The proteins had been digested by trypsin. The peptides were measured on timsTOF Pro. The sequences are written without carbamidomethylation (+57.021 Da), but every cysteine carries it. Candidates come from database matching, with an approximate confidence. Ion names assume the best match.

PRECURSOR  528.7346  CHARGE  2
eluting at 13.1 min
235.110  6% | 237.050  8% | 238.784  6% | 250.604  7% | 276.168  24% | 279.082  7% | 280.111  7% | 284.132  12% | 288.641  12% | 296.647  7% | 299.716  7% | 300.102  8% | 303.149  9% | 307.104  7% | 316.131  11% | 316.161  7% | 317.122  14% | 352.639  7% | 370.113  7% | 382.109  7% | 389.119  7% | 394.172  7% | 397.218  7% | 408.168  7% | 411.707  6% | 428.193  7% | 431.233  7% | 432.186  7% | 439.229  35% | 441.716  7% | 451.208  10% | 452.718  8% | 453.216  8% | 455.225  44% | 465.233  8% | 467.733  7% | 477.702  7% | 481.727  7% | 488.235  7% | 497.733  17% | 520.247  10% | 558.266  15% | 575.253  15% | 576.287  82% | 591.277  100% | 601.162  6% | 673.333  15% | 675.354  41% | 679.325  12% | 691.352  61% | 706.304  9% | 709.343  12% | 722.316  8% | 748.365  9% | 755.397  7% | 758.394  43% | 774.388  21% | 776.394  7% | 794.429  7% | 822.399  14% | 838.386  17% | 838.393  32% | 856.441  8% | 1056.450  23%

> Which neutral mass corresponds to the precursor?
The expression (m/z − 1.00728) × 2 evaluates to 1055.455 Da.

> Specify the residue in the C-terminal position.
R (arginine).

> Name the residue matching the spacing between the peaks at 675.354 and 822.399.
gap=147.045; residue=methionine (M) with oxidation; residue mass=147.035

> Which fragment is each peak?
276.168 y2; 439.229 y3; 576.287 y4; 675.354 y5; 822.399 y6; 411.707 y6²⁺; 382.109 b3; 758.394 y6-CH4SO

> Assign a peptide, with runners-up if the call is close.
SM(ox)M(ox)VHYTR (0.98)

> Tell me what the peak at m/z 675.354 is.
At m/z 675.354: y5, corresponding to the last 5 residues (VHYTR), charge 1+.

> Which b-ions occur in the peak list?
b3.

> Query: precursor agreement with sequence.
Calc. m/z 528.7337, error +1.7 ppm.

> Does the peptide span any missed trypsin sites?
None present.